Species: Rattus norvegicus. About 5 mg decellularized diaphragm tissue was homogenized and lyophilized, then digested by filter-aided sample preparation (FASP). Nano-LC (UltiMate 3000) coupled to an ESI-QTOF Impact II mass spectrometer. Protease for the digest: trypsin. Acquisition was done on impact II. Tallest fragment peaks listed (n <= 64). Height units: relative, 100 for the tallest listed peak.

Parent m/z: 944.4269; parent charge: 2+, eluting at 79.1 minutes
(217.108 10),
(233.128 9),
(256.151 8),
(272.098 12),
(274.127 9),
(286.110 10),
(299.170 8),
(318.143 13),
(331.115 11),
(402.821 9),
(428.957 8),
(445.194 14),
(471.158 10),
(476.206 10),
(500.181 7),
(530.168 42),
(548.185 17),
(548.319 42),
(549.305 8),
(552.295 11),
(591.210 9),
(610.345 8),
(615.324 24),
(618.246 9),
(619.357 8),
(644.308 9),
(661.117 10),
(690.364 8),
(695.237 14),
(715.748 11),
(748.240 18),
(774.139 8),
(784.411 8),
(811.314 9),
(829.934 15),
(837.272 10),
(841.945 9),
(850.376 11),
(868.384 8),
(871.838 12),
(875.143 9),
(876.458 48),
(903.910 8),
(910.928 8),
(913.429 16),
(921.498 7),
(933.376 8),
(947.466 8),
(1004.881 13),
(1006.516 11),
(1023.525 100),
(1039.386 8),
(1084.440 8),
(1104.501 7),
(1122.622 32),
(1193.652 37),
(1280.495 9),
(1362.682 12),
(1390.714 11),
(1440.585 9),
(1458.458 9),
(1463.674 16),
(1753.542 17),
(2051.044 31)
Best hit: (ac)-SSDSEM(ox)AVFGEAAPYLR (probable, 90%)
Modified residues: acetylation on the N-terminus and oxidation on M6; Molecular formula: C81H122N20O30S; Error: +1.9 ppm; Explained intensity: 30%; Cleavages seen: 5 of 16; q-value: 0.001; Taxon: Rattus norvegicus; Order taken from the database: S1-E5, M6-V8, G10-A12, P14-R17
Fragment assignments:
1023.525  y_9
876.458  y_8
530.168  b_5-H2O
548.319  y_4
748.240  b_7-H2O
548.185  b_5
619.357  y_5